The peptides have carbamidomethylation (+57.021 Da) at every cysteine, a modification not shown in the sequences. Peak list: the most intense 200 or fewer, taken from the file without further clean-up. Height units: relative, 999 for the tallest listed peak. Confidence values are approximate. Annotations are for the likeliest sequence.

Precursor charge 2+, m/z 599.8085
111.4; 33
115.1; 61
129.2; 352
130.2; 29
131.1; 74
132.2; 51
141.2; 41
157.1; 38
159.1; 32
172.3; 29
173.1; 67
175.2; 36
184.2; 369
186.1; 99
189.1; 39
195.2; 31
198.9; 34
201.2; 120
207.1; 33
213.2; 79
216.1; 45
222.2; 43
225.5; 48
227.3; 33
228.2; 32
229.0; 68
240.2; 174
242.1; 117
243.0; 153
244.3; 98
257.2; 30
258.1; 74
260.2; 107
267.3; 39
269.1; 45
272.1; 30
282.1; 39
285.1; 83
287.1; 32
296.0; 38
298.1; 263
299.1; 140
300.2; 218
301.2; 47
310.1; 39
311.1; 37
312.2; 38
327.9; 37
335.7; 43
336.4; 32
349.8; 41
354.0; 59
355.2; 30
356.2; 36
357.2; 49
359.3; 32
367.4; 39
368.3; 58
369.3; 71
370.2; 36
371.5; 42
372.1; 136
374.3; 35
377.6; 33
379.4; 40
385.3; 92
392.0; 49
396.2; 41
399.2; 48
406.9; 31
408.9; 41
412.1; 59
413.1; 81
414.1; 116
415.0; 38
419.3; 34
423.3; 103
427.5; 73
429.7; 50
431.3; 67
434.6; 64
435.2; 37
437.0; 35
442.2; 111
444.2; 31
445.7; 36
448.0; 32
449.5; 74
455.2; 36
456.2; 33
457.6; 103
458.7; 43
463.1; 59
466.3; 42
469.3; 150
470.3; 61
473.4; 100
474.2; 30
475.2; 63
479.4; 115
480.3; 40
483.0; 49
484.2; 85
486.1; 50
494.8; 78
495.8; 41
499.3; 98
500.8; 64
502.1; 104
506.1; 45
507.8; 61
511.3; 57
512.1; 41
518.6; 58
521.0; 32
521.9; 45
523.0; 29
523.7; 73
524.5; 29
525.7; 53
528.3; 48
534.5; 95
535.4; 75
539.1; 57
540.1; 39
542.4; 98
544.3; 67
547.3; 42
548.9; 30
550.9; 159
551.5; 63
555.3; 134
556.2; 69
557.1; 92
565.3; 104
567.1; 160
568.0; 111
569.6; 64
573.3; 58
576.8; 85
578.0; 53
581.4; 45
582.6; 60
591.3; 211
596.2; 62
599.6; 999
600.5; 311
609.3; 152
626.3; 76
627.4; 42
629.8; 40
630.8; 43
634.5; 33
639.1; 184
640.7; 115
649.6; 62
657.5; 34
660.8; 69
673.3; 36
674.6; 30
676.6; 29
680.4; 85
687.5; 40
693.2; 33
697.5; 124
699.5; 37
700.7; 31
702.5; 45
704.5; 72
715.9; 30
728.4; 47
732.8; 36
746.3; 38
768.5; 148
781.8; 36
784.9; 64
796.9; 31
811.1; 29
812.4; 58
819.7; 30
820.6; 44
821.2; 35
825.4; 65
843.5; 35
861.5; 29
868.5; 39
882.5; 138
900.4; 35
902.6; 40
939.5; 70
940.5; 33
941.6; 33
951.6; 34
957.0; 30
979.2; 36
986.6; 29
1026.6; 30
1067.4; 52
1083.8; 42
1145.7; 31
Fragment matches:
| m/z | ion |
|---|---|
| 260.2 | y2 |
| 374.3 | y4 |
| 431.3 | y5 |
| 573.3 | y7 |
| 941.6 | y11 |
| 258.1 | b2 |
| 484.2 | b4 |
| 555.3 | b5 |
| 626.3 | b6 |
| 697.5 | b7 |
| 768.5 | b8 |
| 825.4 | b9 |
| 882.5 | b10 |
| 939.5 | b11 |
| 1067.4 | b12 |
| 242.1 | y2-H2O |
| 240.2 | b2-H2O |
| 466.3 | b4-H2O |
| 591.3 | precursor-H2O++ |
| 940.5 | b11 isotope |
Ranking:
  KEPEAAAAGGGQI (confidence 99%)
Modifications: none | Elemental formula: C50H83N15O19 | Mass error: +2.9 ppm | Intensity explained: 13% | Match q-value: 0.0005 | Neutral mass: 1197.602 Da

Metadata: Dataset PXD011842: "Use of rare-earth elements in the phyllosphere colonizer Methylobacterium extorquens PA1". The sample comes from Methylorubrum extorquens PA1. Conditions of this sample: strain: PA1; material: bacterial cells; setting: in planta (Arabidopsis thaliana phyllosphere). enzyme=trypsin. The spectra come from Orbitrap Fusion, and fragmentation was by HCD. Fragment masses are of low resolution, good to about 0.5 m/z.